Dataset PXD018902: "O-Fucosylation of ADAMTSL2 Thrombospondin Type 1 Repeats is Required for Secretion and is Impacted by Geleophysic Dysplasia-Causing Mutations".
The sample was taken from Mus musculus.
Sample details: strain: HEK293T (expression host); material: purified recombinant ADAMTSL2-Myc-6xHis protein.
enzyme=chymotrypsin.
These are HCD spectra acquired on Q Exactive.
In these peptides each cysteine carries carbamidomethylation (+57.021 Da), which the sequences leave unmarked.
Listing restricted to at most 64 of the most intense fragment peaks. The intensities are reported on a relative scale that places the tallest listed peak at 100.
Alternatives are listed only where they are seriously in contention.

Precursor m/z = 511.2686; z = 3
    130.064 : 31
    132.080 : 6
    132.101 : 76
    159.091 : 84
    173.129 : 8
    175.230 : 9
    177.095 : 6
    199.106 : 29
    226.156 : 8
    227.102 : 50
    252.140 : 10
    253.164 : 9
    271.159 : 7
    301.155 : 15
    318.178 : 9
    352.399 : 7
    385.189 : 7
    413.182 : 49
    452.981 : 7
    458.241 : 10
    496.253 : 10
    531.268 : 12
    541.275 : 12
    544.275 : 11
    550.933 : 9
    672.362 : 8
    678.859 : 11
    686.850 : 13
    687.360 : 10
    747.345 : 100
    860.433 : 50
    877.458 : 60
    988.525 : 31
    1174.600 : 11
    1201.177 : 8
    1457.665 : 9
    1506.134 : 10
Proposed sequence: IRTCTDIKPEWL
Assignment confidence: 99%
Chemical formula: C68H110N18O20S | Theoretical neutral mass: 1530.7864 Da | Precursor mass error: -1.6 ppm | Explained intensity: 66% | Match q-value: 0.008 | Protein: ATP-dependent RNA helicase DHX15 (Dhx15, O35286) | Species: Mus musculus | Order not shown by the fragments: I1-C4, T5-D6, P9-E10
Fragment annotation: [(132.101, "y1"), (159.091, "imm W"), (199.106, "PE-CO internal"), (226.156, "KP internal"), (227.102, "PE internal"), (253.164, "b2-NH3"), (318.178, "y2"), (413.182, "PEW internal"), (531.268, "b4"), (541.275, "KPEW internal"), (544.275, "y4"), (672.362, "y5"), (747.345, "b6"), (860.433, "b7"), (988.525, "b8")]